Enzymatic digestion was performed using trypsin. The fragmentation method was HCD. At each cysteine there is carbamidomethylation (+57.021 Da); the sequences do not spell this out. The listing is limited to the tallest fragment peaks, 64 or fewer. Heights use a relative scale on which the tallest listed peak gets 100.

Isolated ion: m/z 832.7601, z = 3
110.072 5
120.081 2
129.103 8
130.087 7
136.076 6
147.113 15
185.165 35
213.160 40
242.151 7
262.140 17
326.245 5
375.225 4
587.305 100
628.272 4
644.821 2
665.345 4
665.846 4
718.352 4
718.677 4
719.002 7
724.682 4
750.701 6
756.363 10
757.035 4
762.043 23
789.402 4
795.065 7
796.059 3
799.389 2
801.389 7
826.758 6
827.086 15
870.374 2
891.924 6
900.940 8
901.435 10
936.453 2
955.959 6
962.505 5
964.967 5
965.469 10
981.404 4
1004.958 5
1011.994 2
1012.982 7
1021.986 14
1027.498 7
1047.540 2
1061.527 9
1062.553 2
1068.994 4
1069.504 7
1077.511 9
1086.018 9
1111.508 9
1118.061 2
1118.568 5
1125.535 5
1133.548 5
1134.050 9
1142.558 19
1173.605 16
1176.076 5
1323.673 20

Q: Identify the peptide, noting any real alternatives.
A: IVLQNGAHEVFN[Deamidated]HREVNYIDK
Probability: 99%

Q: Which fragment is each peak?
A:
147.113	y1
262.140	y2
375.225	y3
1173.605	y9
587.305	y9^2
644.821	y10^2
718.352	y11^2
900.940	y14^2
936.453	y15^2
964.967	y16^2
1021.986	y17^2
1086.018	y18^2
1142.558	y19^2
762.043	y19^3
795.065	y20^3
213.160	b2
326.245	b3
962.505	b9
1323.673	b12
1061.527	b18^2
1118.061	b19^2
129.103	y1-H2O
130.087	y1-NH3
891.924	y14-H2O^2
955.959	y16-H2O^2
1012.982	y17-H2O^2
1077.511	y18-NH3^2
1133.548	y19-H2O^2
1134.050	y19-NH3^2
185.165	a2
826.758	precursor-H2O^3
827.086	precursor-NH3^3
242.151	LQ internal
110.072	H immonium
120.081	F immonium
136.076	Y immonium
901.435	y14^2 iso1
965.469	y16^2 iso1
1118.568	b19^2 iso1